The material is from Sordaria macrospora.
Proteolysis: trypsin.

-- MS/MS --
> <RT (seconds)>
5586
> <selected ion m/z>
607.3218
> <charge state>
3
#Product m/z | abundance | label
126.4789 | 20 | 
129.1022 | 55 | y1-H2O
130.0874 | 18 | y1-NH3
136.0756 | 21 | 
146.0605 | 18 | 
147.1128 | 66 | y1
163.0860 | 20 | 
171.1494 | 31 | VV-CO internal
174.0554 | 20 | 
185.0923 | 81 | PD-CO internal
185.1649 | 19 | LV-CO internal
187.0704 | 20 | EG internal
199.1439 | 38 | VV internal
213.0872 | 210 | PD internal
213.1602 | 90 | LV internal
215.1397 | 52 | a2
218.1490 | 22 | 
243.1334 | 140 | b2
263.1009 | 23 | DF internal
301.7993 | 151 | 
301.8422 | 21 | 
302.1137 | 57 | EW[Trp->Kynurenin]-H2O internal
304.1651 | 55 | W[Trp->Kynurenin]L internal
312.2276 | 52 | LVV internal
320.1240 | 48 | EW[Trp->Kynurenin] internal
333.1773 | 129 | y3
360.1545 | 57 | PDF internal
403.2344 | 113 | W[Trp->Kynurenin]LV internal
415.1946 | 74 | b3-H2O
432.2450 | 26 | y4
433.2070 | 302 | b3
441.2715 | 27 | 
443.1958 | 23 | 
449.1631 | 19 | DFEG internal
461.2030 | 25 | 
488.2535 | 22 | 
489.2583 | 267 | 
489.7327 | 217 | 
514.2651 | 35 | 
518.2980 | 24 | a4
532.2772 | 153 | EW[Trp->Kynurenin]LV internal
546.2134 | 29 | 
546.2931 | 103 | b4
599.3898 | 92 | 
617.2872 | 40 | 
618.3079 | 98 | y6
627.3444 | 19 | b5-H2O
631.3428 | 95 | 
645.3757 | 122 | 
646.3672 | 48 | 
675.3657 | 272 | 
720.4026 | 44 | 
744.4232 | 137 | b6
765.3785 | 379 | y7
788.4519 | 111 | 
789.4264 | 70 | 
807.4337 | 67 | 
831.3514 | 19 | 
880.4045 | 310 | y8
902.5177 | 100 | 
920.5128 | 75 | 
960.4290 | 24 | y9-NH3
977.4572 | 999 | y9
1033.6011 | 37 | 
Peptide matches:
#1 IEW[Trp->Kynurenin]LVVVPDFEGVGEK	90%
PTMs: oxidation to kynurenine on W3 | Calculated monoisotopic mass: 1818.9404 Da | Cleavages seen: 11 of 15 | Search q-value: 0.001 | Taxon: Sordaria macrospora | Order not fixed by the main ion series: I1-E2, E11-G12, G14-E15